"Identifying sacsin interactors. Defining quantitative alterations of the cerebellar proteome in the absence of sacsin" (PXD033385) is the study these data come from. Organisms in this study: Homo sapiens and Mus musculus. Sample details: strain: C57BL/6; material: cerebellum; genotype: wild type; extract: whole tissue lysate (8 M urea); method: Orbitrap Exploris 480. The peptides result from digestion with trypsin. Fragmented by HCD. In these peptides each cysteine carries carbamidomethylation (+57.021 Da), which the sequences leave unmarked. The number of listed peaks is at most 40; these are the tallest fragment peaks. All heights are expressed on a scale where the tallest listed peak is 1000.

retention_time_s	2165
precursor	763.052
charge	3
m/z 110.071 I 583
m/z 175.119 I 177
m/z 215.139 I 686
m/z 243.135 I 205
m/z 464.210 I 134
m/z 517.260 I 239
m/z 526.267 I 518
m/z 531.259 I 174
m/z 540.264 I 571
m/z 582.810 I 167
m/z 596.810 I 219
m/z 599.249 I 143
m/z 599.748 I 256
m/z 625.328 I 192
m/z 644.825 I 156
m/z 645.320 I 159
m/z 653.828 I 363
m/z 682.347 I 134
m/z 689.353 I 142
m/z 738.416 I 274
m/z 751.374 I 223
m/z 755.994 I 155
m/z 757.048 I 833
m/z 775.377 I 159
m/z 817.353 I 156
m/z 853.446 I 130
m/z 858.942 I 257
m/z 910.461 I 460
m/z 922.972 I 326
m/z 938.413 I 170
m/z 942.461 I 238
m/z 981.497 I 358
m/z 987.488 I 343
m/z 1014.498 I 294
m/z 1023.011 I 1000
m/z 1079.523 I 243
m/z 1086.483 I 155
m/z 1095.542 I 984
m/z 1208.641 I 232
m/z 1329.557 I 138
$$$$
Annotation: y1 +R (175.12); y5 (625.33); y6 +I (738.42); y7 +D (853.45); y8 +G (910.46); y9 +A (981.50); y10 +N (1095.54); y11 +L (1208.64); y15++ (858.94); y16++ +Q (922.97); y17++ +E (987.49); y18++ +A (1023.01); y18+++ (682.35); b2 +EL (243.14); b8 (942.46); b9 +H (1079.52); b9++ (540.26); b10++ +L (596.81); b11++ +N (653.83); b12++ +A (689.35); b14++ +GD (775.38); y18-NH3++ (1014.50); b9-H2O++ (531.26); b11-H2O++ (644.83); b11-NH3++ (645.32); a2 (215.14); parent-H2O+++ (757.05); H immonium (110.07)
First choice: ELAEQTRNHLNAGDITYSVR (prob. 99%)
Modified residues: none
Molecular formula: C96H155N31O34
Monoisotopic mass: 2286.1353 Da
Backbone bonds with an ion: 13 of 19
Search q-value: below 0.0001
Neutral mass: 2286.134 Da
Order taken from the database: E1-L2, T6-N8, T16-V19